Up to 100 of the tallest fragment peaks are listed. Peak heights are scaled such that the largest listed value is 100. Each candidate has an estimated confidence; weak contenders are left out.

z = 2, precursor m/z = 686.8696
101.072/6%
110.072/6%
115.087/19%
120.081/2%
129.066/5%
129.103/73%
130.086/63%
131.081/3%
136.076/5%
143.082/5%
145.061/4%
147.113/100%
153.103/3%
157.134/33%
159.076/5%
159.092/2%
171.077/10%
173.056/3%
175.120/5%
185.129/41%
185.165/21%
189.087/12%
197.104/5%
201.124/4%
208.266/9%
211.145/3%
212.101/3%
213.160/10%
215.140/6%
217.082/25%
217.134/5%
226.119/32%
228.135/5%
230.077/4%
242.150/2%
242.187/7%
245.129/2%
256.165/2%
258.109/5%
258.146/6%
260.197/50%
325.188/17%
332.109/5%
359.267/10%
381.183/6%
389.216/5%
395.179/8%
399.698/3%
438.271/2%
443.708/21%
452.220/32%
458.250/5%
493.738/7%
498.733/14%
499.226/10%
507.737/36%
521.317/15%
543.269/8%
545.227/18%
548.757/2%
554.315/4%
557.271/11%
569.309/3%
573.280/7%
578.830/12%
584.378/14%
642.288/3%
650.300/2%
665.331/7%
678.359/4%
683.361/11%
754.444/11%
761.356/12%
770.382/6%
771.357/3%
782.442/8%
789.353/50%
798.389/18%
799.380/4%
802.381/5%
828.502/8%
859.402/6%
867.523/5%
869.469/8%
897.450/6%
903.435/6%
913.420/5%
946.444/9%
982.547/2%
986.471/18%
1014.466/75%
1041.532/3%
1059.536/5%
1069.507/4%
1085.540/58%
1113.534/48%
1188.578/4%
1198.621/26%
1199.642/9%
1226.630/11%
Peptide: TDDGRPFPQVIK 99%
PTMs: none; Elemental formula: C61H97N17O19; Mass error: +7.3 ppm; Intensity explained: 70%; Bond coverage: 9 of 11; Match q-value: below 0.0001; Source protein: Fructose-bisphosphate aldolase (ALDOA, A0ABI7ZTN8)
Identified fragments: 147.11 y1 +K | 260.20 y2 +I | 359.27 y3 +V | 584.38 y5 +PQ | 828.50 y7 +PF | 521.32 y9++ +GR | 578.83 y10++ +D | 217.08 b2 +TD | 332.11 b3 +D | 545.23 b5 +GR | 642.29 b6 +P | 789.35 b7 +F | 395.18 b7++ | 443.71 b8++ +P | 1014.47 b9 +Q | 507.74 b9++ | 1113.53 b10 +V | 557.27 b10++ | 1226.63 b11 +I | 129.10 y1-H2O | 130.09 y1-NH3 | 242.19 y2-H2O | 498.73 b9-H2O++ | 499.23 b9-NH3++ | 548.76 b10-NH3++ | 189.09 a2 | 761.36 a7 | 986.47 a9 | 1085.54 a10 | 1198.62 a11 | 678.36 p-NH3++ | 145.06 int. DG-CO | 173.06 int. DG | 185.17 int. VI-CO | 213.16 int. VI | 217.13 int. PF-CO | 226.12 int. PQ | 228.14 int. QV | 245.13 int. PF | 325.19 int. PQV | 438.27 int. PQVI | 458.25 int. GRPF | 569.31 int. PFPQV | 101.07 imm Q | 120.08 imm F

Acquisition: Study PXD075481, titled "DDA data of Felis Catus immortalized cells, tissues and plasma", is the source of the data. Organism: Felis catus. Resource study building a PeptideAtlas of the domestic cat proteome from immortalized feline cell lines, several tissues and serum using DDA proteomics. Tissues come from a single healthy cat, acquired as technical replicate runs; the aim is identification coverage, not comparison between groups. Protein digestion was performed with trypsin. MS instrument: Q Exactive HF | fragmentation: HCD.